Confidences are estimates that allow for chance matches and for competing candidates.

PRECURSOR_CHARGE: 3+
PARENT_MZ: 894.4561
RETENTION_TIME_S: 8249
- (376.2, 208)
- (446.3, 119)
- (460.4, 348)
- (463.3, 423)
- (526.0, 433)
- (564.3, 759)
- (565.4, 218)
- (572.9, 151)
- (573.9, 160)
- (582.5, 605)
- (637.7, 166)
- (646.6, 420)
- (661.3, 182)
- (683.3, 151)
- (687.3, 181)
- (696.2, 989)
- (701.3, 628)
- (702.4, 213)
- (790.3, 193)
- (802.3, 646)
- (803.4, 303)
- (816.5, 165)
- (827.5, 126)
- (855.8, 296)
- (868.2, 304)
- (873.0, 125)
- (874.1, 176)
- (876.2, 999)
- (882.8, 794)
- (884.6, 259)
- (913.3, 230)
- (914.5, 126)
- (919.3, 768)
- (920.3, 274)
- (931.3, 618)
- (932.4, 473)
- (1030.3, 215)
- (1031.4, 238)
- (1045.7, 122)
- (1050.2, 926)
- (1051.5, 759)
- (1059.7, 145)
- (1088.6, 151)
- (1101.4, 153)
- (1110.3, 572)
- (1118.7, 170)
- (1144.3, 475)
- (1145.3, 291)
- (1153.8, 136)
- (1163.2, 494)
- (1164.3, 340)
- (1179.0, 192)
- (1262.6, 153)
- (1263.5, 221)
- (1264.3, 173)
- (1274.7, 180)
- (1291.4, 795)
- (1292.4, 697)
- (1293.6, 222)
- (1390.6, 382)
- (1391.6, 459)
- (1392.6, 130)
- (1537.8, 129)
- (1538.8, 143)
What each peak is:
y1 +K[+229.1629] 376.2
y2 +S 463.3
y3 +T 564.3
y4 +H 701.3
y5 +T 802.3
y6 +E 931.3
y7 +V 1030.3
y8 +N 1144.3
y8++ 572.9
y12++ 816.5
y17++ 1118.7
b4 661.3
b5 +E 790.3
b6 +E 919.3
b7 +M 1050.2
b8 +L 1163.2
b13++ 876.2
b16++ +ETH 1059.7
b17++ +T 1110.3
b18++ +S 1153.8
y4-H2O 683.3
y6-H2O 913.3
y13-H2O++ 873.0
y9++ or b9++ 646.6
y10++ or b10++ 696.2
b17-NH3++ or b17-H2O++ 1101.4
y9 or b9 1291.4
y10 or b10 1390.6
y3 iso1 565.4
y4 iso1 702.4
y5 iso1 803.4
y6-H2O iso1 914.5
b6 iso1 920.3
y6 iso1 932.4
b8 iso1 1164.3
Candidates:
#1 [+229.1629]-SESQEEMLQVFNVETHTSK[+229.1629] (0.99)
PTMs: a TMT 6/10/11-plex tag on the N-terminus and a TMT 6/10/11-plex tag on K19 | Chemical formula: C109[13C]8H187N27[15N]2O40S | Calculated mass: 2680.3420 Da | Cleavages seen: 14 of 18 | Source protein: HEAT repeat-containing protein 1 (HEATR1, Q9H583) | Residues: 1490-1508 | Species: Homo sapiens | Observed mass: 2680.346 Da

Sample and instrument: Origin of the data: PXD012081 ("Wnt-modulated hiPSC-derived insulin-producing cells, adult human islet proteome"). The sample is from Homo sapiens. The sample: run type: fraction series; material: hiPSC-derived pancreatic endocrine cells and adult pancreatic islets (mixed in TMT pool); extract: basic pH reversed-phase peptide fraction. The protein sample was treated with trypsin for digestion. For these measurements the instrument was Orbitrap Fusion and fragmentation was done by CID. Fragments were measured at unit resolution, so match them within 0.5 m/z.